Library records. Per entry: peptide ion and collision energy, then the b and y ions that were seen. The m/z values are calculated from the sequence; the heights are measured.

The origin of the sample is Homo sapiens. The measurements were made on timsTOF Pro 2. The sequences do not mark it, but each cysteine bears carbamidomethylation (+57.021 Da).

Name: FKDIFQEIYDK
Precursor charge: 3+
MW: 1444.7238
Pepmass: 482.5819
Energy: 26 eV
#	MZ	Height	Ion
1	276.171	347	b2
2	391.198	74	b3
3	425.203	289	y3
4	504.282	400	b4
5	538.287	999	y4
6	651.350	263	b5
7	667.330	347	y5
8	779.409	216	b6
9	795.388	63	y6
10	908.451	195	b7
11	1170.568	63	y9

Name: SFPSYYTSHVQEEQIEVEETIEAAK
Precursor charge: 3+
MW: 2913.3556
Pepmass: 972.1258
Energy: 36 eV
#	MZ	Height	Ion
1	218.150	545	y2
2	235.108	726	b2
3	289.187	735	y3
4	418.230	347	y4
5	531.314	99	y5
6	582.256	272	b5
7	616.324	627	y11^2
8	632.361	429	y6
9	713.817	528	b12^2
10	744.875	743	y13^2
11	745.319	264	b6
12	761.404	487	y7
13	778.339	190	b13^2
14	809.396	595	y14^2
15	842.368	999	b14^2
16	846.367	396	b7
17	873.426	561	y15^2
18	890.447	355	y8
19	898.910	355	b15^2
20	933.399	429	b8
21	963.431	471	b16^2
22	989.515	446	y9
23	991.489	479	y17^2
24	1012.965	339	b17^2
25	1077.487	503	b18^2
26	1085.529	495	y19^2
27	1118.558	619	y10
28	1142.008	421	b19^2
29	1167.061	503	y20^2
30	1169.526	388	b10
31	1192.532	503	b20^2
32	1231.642	355	y11
33	1248.592	83	y21^2
34	1249.074	438	b21^2
35	1292.109	503	y22^2
36	1340.635	677	y23^2
37	1349.114	297	b23^2
38	1359.700	314	y12
39	1384.632	413	b24^2
40	1488.743	91	y13

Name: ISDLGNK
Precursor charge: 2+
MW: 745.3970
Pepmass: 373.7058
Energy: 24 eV
#	MZ	Height	Ion
1	201.123	72	b2
2	261.156	143	y2
3	316.150	131	b3
4	318.177	101	y3
5	429.234	9	b4
6	431.261	217	y4
7	486.256	32	b5
8	546.288	131	y5
9	600.299	59	b6
10	633.320	999	y6

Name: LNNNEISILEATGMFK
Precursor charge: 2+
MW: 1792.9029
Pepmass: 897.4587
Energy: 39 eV
#	MZ	Height	Ion
1	425.222	999	y3
2	585.263	316	b5
3	698.347	354	b6
4	783.371	645	y7
5	785.379	784	b7
6	896.455	569	y8
7	898.463	316	b8
8	1009.539	455	y9
9	1011.547	582	b9
10	1209.655	126	y11
11	1211.627	278	b11

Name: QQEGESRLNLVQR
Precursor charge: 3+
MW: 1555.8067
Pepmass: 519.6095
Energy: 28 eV
#	MZ	Height	Ion
1	257.124	55	b2
2	303.178	156	y2
3	386.167	22	b3
4	402.246	204	y3
5	449.783	117	y7^2
6	493.299	369	y8^2
7	515.330	113	y4
8	557.820	174	y9^2
9	572.231	33	b5
10	578.291	30	b10^2
11	586.331	809	y10^2
12	629.373	101	y5
13	650.852	999	y11^2
14	659.263	32	b6
15	691.855	38	b12^2
16	714.881	226	y12^2
17	742.457	133	y6
18	1042.491	35	b9
19	1254.644	32	b11